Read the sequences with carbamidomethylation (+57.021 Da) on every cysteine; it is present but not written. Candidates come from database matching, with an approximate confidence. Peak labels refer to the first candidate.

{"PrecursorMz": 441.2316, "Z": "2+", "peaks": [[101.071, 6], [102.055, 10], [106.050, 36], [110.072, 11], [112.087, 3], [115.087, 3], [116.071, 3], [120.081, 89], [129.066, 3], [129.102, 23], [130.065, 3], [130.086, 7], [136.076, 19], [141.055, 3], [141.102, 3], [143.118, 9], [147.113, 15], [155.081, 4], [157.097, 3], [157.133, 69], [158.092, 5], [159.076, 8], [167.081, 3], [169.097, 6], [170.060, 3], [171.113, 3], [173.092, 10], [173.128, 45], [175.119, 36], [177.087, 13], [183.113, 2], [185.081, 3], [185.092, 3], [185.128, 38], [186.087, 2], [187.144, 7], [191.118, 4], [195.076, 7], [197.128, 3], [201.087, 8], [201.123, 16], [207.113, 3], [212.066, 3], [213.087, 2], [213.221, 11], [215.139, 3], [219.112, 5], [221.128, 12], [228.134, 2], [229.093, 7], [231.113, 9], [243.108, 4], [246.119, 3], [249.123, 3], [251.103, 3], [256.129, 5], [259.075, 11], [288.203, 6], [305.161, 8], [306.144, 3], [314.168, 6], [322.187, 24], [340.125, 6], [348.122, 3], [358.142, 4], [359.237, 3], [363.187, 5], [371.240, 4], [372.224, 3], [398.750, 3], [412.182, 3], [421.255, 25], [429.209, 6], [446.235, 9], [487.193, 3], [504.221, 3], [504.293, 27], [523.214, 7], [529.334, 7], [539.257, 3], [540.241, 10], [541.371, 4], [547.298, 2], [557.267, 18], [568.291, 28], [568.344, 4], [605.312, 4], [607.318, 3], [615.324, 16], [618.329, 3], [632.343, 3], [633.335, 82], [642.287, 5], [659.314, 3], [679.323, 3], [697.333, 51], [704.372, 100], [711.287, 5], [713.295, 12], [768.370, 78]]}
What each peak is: y1 at 175.119; y2 at 322.187; y3 at 421.255; y4 at 568.291; y5 at 697.333; y6 at 768.370; b2 at 185.128; b3 at 314.168; y1-NH3 at 158.092; y2-NH3 at 305.161; y4-CH4SO at 504.293; y5-CH4SO at 633.335; y5-H2O at 679.323; y6-CH4SO at 704.372; a2 at 157.133; AEM[Oxidation] internal at 348.122; immonium E at 102.055; immonium R-NH3 at 112.087; immonium F at 120.081
Candidate: IAEM[Oxidation]VFR (high)
Chemical formula: C39H64N10O11S
Calculated monoisotopic mass: 880.4477 Da
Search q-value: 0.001
Neutral mass: 880.449 Da

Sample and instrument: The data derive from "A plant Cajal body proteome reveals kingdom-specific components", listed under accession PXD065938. The origin of the sample is Nicotiana benthamiana. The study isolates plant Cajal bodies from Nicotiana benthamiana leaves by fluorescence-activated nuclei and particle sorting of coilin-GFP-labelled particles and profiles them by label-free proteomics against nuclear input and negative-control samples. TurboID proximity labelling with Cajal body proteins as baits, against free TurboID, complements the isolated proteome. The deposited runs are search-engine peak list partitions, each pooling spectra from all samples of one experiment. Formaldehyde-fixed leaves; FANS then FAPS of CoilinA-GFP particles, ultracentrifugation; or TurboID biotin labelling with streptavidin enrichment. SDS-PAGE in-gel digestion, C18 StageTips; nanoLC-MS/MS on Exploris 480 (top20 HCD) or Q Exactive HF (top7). Peptides were produced with trypsin as the protease. Fragment peaks have been charge-reduced to 1+ wherever their charge could be determined.